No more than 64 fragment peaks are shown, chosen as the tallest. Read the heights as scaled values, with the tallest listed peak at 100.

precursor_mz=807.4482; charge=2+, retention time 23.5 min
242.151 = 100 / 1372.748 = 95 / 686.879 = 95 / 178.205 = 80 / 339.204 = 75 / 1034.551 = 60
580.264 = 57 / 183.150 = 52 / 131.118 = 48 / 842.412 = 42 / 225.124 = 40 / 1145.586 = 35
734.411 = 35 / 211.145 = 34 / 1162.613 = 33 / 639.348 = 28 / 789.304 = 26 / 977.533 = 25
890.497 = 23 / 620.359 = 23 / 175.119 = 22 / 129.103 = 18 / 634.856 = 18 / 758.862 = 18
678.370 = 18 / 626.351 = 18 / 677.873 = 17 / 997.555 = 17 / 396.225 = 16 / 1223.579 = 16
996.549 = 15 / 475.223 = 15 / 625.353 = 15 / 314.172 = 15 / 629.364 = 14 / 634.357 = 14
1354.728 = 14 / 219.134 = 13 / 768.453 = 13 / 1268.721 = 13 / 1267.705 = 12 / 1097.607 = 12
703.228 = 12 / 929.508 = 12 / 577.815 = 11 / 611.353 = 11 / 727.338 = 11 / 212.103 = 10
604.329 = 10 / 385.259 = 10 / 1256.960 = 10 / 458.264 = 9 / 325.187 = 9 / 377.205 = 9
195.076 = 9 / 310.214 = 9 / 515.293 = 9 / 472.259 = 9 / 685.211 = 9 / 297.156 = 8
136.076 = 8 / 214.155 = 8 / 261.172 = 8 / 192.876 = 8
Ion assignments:
PL-28 internal: 183.150
PL internal: 211.145
a2: 214.155
y2: 219.134
b2-17: 225.124
b2: 242.151
b3: 339.204
y4: 377.205
PLQG internal: 396.225
y14-18^2: 677.873
y14-17^2: 678.370
y14^2: 686.879
y7: 734.411
y9: 890.497
y10: 977.533
y11: 1034.551
y12-17: 1145.586
y12: 1162.613
y14-18: 1354.728
y14: 1372.748
Best hit: LQPLQGSGVKTQTGLS - 99%
Chemical formula: C69H120N20O24
Monoisotopic mass: 1612.8784 Da
Precursor mass error: +2.1 ppm
Explained intensity: 51%
Bond coverage: 9 of 15
Protein match: Histone-lysine N-methyltransferase SETD5 (SETD5, Q9C0A6)
Location: 1427-1442
Organism: Homo sapiens
Residues whose order the peaks leave open: L1-Q2, G8-V9, K10-Q12, T13-G14, L15-S16

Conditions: Source species: Homo sapiens. The sample: material: cells; genotype: overexpression of Flag-tagged SETD5 and OGT; treatment: Thiamet-G (OGA inhibitor); extract: anti-FLAG immunoprecipitation, SETD5 gel band in-gel tryptic digest. The protein sample was treated with trypsin for digestion. The instrument in this experiment was Orbitrap Fusion Lumos; ions were fragmented by HCD.